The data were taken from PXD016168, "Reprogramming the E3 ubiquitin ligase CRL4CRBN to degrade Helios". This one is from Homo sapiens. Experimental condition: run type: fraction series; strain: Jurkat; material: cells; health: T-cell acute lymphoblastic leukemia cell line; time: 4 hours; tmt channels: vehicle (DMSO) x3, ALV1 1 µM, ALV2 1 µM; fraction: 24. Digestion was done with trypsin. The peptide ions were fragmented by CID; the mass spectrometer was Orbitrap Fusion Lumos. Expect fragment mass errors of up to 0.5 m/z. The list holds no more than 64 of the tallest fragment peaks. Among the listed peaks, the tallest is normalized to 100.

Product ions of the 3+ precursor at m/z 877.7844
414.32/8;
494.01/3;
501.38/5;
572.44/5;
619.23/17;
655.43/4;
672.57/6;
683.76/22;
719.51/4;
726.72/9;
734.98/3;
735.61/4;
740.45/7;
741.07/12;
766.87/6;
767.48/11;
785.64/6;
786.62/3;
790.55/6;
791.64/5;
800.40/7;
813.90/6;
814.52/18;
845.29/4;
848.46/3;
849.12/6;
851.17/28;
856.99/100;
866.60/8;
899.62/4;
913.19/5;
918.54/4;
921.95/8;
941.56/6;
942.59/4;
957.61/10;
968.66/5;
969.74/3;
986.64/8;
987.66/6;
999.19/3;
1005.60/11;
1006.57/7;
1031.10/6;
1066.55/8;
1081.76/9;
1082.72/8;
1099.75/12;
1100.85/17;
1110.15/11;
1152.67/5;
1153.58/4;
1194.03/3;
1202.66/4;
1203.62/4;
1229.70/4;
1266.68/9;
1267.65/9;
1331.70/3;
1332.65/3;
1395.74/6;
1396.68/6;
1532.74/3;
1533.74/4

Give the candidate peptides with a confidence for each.
[TMT6plex]-EISLLNSIHENFSQAM[Oxidation]ASPAAR
Probability: 0.99

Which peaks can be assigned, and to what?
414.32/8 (y4);
494.01/3 (unassigned);
501.38/5 (y5);
572.44/5 (y6);
619.23/17 (b9 2+);
655.43/4 (unassigned);
672.57/6 (b4);
683.76/22 (b10 2+);
719.51/4 (y7);
726.72/9 (unassigned);
734.98/3 (unassigned);
735.61/4 (unassigned);
740.45/7 (b11 2+);
741.07/12 (unassigned);
766.87/6 (y14 2+);
767.48/11 (unassigned);
785.64/6 (b5);
786.62/3 (b5 isotope);
790.55/6 (y8);
791.64/5 (unassigned);
800.40/7 (unassigned);
813.90/6 (unassigned);
814.52/18 (unassigned);
845.29/4 (unassigned);
848.46/3 (unassigned);
849.12/6 (unassigned);
851.17/28 (unassigned);
856.99/100 (b13 2+);
866.60/8 (unassigned);
899.62/4 (b6);
913.19/5 (unassigned);
918.54/4 (y9);
921.95/8 (b14 2+);
941.56/6 (unassigned);
942.59/4 (unassigned);
957.61/10 (unassigned);
968.66/5 (b7-H2O);
969.74/3 (b7-H2O isotope);
986.64/8 (b7);
987.66/6 (b7 isotope);
999.19/3 (unassigned);
1005.60/11 (y10);
1006.57/7 (y10 isotope);
1031.10/6 (unassigned);
1066.55/8 (unassigned);
1081.76/9 (b8-H2O);
1082.72/8 (unassigned);
1099.75/12 (b8);
1100.85/17 (b18-H2O 2+);
1110.15/11 (unassigned);
1152.67/5 (y11);
1153.58/4 (y11 isotope);
1194.03/3 (unassigned);
1202.66/4 (unassigned);
1203.62/4 (unassigned);
1229.70/4 (unassigned);
1266.68/9 (y12);
1267.65/9 (y12 isotope);
1331.70/3 (unassigned);
1332.65/3 (unassigned);
1395.74/6 (y13);
1396.68/6 (y13 isotope);
1532.74/3 (y14);
1533.74/4 (unassigned)

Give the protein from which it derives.
Coiled-coil domain-containing protein 93 (CCDC93, Q567U6), residues 535 to 556.

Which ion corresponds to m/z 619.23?
m/z 619.23, ion b9 2+, the first 9 residues (EISLLNSIH), charge 2+.

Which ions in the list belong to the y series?
y4, y5, y6, y7, y8, y9, y10, y11, y12, y13 and y14.